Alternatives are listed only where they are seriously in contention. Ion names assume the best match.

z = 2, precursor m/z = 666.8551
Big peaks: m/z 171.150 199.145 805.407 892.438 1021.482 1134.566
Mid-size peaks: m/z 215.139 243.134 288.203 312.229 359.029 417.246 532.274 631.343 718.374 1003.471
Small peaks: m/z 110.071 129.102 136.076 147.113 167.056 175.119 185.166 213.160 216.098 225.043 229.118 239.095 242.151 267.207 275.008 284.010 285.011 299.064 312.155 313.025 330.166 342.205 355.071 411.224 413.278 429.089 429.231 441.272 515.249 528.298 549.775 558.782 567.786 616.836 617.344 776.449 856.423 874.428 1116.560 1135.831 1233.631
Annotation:
* 175.119 = y1
* 288.203 = y2
* 417.246 = y3
* 532.274 = y4
* 631.343 = y5
* 718.374 = y6
* 805.407 = y7
* 892.438 = y8
* 1021.482 = y9
* 1134.566 = y10
* 567.786 = y10^2
* 1233.631 = y11
* 199.145 = b2
* 312.229 = b3
* 441.272 = b4
* 515.249 = y4-NH3
* 874.428 = y8-H2O
* 1003.471 = y9-H2O
* 1116.560 = y10-H2O
* 558.782 = y10-H2O^2
* 171.150 = a2
* 413.278 = a4
* 185.166 = internal-VL-CO
* 213.160 = internal-VL
* 215.139 = internal-LE-CO
* 243.134 = internal-LE
* 312.155 = internal-LES-H2O
* 330.166 = internal-LES
* 342.205 = internal-VLE
Top hit: VVLESSSVDELR [confident]
Molecular formula: C56H97N15O22; Precursor error: +1.8 ppm; Explained intensity: 89%; Backbone bonds with an ion: 11 of 11; Species: Homo sapiens

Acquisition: This one is from Homo sapiens. Tandem mass spectra were obtained by HCD.